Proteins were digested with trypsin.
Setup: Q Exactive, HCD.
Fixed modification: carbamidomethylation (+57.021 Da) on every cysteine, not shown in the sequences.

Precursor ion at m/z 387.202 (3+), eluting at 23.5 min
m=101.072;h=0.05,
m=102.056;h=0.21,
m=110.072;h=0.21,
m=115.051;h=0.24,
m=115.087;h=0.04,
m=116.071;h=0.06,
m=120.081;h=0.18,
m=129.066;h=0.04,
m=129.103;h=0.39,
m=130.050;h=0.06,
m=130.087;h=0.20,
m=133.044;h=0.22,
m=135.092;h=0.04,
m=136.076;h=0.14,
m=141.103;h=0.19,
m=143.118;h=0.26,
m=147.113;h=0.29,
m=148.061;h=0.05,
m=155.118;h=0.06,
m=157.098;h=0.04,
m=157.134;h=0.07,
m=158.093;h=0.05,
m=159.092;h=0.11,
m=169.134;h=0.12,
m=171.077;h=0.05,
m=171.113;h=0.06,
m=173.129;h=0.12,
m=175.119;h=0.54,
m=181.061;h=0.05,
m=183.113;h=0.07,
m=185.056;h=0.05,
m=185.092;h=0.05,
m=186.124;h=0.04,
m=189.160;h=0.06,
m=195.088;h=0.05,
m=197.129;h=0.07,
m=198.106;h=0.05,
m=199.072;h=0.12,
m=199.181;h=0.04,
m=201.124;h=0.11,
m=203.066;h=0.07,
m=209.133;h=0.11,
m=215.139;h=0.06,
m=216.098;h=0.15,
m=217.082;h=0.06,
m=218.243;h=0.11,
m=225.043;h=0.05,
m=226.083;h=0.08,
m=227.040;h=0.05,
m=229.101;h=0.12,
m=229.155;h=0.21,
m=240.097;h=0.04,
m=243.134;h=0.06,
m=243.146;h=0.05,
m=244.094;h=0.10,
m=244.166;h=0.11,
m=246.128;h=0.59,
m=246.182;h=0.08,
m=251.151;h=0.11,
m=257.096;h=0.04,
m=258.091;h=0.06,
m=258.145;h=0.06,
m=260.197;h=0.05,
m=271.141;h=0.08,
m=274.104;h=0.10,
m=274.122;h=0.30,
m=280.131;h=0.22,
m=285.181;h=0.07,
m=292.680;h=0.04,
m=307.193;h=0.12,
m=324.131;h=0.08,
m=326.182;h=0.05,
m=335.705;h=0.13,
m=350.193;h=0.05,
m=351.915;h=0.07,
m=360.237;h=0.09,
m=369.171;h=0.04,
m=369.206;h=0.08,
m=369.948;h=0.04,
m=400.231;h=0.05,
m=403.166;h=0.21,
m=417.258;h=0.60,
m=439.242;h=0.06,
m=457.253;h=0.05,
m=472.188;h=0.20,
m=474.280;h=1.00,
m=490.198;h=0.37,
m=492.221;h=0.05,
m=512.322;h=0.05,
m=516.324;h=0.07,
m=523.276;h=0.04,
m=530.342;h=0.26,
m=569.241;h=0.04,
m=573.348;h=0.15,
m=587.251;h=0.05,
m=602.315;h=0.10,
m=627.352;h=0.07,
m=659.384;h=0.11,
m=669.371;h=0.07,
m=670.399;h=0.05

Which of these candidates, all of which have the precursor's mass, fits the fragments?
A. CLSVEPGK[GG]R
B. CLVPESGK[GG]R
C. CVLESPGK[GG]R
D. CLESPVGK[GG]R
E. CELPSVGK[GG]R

D, i.e. CLESPVGK[GG]R. Matched b and y ions by option: 6 for A, 5 for B, 4 for C, 11 for D and 7 for E.

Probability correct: 99%
Fragment assignments:
| m/z | ion |
|---|---|
| 102.06 | immonium E |
| 133.04 | a(1) |
| 158.09 | y(1)-NH3 |
| 175.12 | y(1) |
| 209.13 | y(2)^2 |
| 246.13 | a(2) |
| 274.12 | b(2) |
| 335.71 | y(5)^2 |
| 400.23 | y(2)-NH3 |
| 403.17 | b(3) |
| 417.26 | y(2) |
| 457.25 | y(3)-NH3 |
| 472.19 | b(4)-H2O |
| 474.28 | y(3) |
| 490.20 | b(4) |
| 569.24 | b(5)-H2O |
| 573.35 | y(4) |
| 587.25 | b(5) |
| 670.40 | y(5) |